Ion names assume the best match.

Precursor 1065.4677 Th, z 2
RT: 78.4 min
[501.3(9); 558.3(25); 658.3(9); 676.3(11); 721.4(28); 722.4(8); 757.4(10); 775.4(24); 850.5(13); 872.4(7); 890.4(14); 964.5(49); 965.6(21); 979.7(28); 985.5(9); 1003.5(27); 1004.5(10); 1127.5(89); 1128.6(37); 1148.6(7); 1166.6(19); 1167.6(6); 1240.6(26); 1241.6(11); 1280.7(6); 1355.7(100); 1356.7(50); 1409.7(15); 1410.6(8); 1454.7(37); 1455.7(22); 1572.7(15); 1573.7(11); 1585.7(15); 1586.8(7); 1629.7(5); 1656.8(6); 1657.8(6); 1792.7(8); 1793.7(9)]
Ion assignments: 501.3 = y3+ +YYR; 558.3 = y4+ +G; 721.4 = y5+ +Y; 850.5 = y6+ +E; 964.5 = y7+ +N; 1127.5 = y8+ +Y; 1240.6 = y9+ +I; 1355.7 = y10+ +D; 1454.7 = y11+ +V; 1585.7 = y12+ +M; 1656.8 = y13+ +A; 979.7 = y15++ +WD; 676.3 = b6+; 775.4 = b7+ +V; 890.4 = b8+ +D; 1003.5 = b9+ +I; 1166.6 = b10+ +Y; 1280.7 = b11+ +N; 1409.7 = b12+ +E; 1572.7 = b13+ +Y; 1629.7 = b14+ +G; 1792.7 = b15+ +Y; 658.3 = b6-H2O+; 757.4 = b7-H2O+; 872.4 = b8-H2O+; 985.5 = b9-H2O+; 1148.6 = b10-H2O+; 722.4 = y5+ isotope; 965.6 = y7+ isotope; 1004.5 = b9+ isotope; 1128.6 = y8+ isotope; 1167.6 = b10+ isotope; 1241.6 = y9+ isotope; 1356.7 = y10+ isotope; 1410.6 = b12+ isotope; 1455.7 = y11+ isotope; 1573.7 = b13+ isotope; 1586.8 = y12+ isotope; 1657.8 = y13+ isotope; 1793.7 = b15+ isotope
Rank 1: TAWDAMVDIYNEYGYYR
P(correct): 99%
Elemental formula: C98H132N22O30S | Calculated mass: 2128.9200 Da | Precursor error: +0.4 ppm | Explained intensity: 100% | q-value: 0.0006 | Source protein: Phosphoglucomutase (SAMN02745229_04039, A0A1M6G7G0) | Residues: 445-461 | Organism: Butyrivibrio fibrisolvens | Stretches of unproven order: T1-A2, W3-D4, Y16-R17

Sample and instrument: Experimental condition: medium: YCFA medium. Proteolytic enzyme: trypsin. MS2 fragmentation method: CID. Fragment m/z values are accurate only to about 0.5.